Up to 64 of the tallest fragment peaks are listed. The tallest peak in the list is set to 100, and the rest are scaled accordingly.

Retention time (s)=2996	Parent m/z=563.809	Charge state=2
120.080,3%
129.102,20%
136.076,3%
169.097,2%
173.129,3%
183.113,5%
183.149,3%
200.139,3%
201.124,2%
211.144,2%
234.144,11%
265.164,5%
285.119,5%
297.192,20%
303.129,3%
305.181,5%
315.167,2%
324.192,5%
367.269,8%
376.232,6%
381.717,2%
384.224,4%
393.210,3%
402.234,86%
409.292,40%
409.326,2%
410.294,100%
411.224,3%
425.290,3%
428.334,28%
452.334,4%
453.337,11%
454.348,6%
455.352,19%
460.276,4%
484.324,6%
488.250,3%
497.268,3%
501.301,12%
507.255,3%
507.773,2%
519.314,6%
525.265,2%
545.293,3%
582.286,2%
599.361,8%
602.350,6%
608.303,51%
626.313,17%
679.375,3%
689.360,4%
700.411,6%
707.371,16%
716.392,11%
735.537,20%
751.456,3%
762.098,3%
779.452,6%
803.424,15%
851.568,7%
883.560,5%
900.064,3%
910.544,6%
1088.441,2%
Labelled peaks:
y2: 234.144
y3: 305.181
y4: 402.234
y5: 501.301
y6: 602.350
y7: 716.392
y8: 803.424
b3: 324.192
b4: 411.224
b5: 525.265
b6: 626.313
y4-H2O: 384.224
b4-H2O: 393.210
b5-H2O: 507.255
b6-H2O: 608.303
b7-H2O: 707.371
a2: 183.113
a5: 497.268
SNT-H2O internal: 285.119
PAK internal: 297.192
SNT internal: 303.129
LSN internal: 315.167
Likeliest peptide: (pyro)-QVLSNTVPAKS
Match probability: 99%
Chemical formula: C49H83N13O17
Explained intensity: 43%
Protein: Kappa-casein (CSN3, P02668)
Residues: 98-108
Stretches of unproven order: Q1-L3, K10-S11

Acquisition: Organism(s): Homo sapiens. Was there a digestion step? No, the peptides were measured without protease treatment. The measurements were made on LTQ FT.